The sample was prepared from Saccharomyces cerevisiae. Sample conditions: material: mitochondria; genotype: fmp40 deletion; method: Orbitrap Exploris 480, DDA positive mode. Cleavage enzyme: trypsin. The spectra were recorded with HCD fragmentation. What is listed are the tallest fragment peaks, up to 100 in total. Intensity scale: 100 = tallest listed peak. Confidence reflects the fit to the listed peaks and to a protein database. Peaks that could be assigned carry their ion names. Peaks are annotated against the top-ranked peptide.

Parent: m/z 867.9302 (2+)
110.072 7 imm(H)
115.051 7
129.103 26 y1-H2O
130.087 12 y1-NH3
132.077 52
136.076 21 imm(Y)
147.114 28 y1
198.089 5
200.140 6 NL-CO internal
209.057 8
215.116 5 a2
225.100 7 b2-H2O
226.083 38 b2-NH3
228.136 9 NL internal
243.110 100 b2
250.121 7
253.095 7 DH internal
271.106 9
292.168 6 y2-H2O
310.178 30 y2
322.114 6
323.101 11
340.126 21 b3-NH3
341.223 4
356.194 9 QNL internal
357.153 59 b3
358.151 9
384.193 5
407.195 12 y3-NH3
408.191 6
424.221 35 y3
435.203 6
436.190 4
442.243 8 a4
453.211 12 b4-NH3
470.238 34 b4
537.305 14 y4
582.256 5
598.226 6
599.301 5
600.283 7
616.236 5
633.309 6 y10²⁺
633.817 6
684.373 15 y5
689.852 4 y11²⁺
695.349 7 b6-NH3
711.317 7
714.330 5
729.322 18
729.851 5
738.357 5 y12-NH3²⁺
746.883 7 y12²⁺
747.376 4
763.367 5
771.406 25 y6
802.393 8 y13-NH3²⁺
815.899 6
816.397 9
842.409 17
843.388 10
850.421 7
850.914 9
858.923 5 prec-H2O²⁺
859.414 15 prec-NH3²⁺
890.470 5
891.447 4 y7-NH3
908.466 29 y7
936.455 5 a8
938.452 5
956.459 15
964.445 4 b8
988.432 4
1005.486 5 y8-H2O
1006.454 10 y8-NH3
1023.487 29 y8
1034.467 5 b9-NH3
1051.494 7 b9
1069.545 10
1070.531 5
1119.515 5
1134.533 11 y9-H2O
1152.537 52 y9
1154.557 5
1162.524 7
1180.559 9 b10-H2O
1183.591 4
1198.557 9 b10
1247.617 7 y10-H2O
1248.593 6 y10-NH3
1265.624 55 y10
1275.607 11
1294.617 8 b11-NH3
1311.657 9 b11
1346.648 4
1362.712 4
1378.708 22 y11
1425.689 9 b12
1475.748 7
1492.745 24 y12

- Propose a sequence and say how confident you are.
  1. NQNLLEDHSFINYK (99%)

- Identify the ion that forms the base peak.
  For m/z 243.110, the assignment is b2: the first 2 residues (NQ), charge 1+.